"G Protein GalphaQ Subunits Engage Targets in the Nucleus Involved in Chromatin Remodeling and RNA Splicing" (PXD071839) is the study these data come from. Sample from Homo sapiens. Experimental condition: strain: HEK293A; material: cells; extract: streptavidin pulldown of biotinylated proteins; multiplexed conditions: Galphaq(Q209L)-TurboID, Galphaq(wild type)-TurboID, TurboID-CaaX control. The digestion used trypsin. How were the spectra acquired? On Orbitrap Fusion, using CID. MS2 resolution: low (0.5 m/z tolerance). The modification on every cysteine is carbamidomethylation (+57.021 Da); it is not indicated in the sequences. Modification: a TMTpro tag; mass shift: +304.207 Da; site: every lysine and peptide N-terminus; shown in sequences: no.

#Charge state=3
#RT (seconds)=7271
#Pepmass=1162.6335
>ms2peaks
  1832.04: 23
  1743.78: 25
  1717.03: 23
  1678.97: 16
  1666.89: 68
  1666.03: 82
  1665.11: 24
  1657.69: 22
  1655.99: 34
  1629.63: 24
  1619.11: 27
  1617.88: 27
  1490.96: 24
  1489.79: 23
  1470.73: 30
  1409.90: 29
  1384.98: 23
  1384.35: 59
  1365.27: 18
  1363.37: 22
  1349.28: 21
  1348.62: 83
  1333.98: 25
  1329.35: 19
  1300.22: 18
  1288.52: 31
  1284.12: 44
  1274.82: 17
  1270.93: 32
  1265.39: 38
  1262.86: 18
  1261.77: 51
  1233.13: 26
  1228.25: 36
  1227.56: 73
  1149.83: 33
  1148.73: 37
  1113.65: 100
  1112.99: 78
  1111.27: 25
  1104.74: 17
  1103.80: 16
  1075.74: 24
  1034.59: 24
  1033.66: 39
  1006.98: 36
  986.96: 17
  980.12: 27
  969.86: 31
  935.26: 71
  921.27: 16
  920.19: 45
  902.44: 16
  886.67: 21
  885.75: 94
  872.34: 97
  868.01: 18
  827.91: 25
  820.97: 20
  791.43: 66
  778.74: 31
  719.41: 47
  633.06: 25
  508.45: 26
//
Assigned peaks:
508.45 → y2
791.43 → y5
1033.66 → y7
1148.73 → y8
1261.77 → y9
1617.88 → y13
1717.03 → y14
1832.04 → y15
1384.35 → y21++
1470.73 → y23++
719.41 → b4
633.06 → b6++
778.74 → b9++
827.91 → b10++
935.26 → b12++
1006.98 → b14++
1112.99 → b16++
1227.56 → b18++
1284.12 → b19++
1348.62 → b20++
1489.79 → b23++
902.44 → y6-H2O
1274.82 → b19-H2O++
885.75 → b11++ or y20+++
1149.83 → y8 isotope
1262.86 → y9 isotope
Best hit: LEGDLKGPHVDVSGPDIDIEGPEGK
Est. probability: 99%
Elemental formula: C135[13C]21H252N32[15N]6O50
Calculated monoisotopic mass: 3484.8871 Da
Precursor mass error: -2.4 ppm
Intensity explained: 48%
Cleavages seen: 14 of 24
Observed mass: 3484.879 Da
Order taken from the database: L1-E2, G3-D4, L5-K6, G7-H9, S13-G14, P15-D16, G21-E23, G24-K25